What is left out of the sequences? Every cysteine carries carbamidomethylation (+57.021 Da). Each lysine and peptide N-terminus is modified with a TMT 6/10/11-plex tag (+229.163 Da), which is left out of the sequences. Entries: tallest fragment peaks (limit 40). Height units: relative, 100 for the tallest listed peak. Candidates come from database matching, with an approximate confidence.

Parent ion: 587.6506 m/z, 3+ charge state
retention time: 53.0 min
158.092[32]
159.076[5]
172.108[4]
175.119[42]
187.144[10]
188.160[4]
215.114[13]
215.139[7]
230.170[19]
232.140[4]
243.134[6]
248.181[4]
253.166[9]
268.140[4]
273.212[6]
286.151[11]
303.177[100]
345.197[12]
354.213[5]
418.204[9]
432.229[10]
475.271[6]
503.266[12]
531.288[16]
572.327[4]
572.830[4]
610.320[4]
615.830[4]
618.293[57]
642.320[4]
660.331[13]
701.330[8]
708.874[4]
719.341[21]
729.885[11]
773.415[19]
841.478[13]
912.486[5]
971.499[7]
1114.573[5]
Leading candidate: DSADTLRLELDAGR
How sure: almost certain, 99%
Not ruled out: none found
PTMs: only the fixed ones | Elemental formula: C70[13C]4H126N21[15N]O27 | Calculated monoisotopic mass: 1759.9267 Da | Intensity explained: 89% | Bonds covered: 12 of 13 | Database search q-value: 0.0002 | Taxon: Mus musculus | Observed mass: 1759.930 Da | Order not shown by the fragments: L6-R7
Labelled peaks:
175.12,y1
232.14,y2
303.18,y3
418.20,y4
531.29,y5
660.33,y6
773.42,y7
572.33,y10^2
708.87,y13^2
345.20,b1
432.23,b2
503.27,b3
618.29,b4
719.34,b5
615.83,b9^2
729.89,b11^2
158.09,y1-17
215.11,y2-17
286.15,y3-17
642.32,y6-18
912.49,y8-17
701.33,b5-18
971.50,b7-17
475.27,a3
159.08,int(SA)
187.14,int(TL-28)
215.14,int(TL)
243.13,int(LE)
230.17,whole tag
572.83,y10^2 M+1

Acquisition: Species of origin: Mus musculus. Sample conditions: run type: fraction series; material: hippocampus; time: 12 months of age; extract: RIPA-insoluble fraction (8 M urea, 2% SDS); tmt mix: wild type and N40K transgenic; fraction: 28. Enzymatic digestion was performed using trypsin. Instrument = Q Exactive HF; fragmentation = HCD.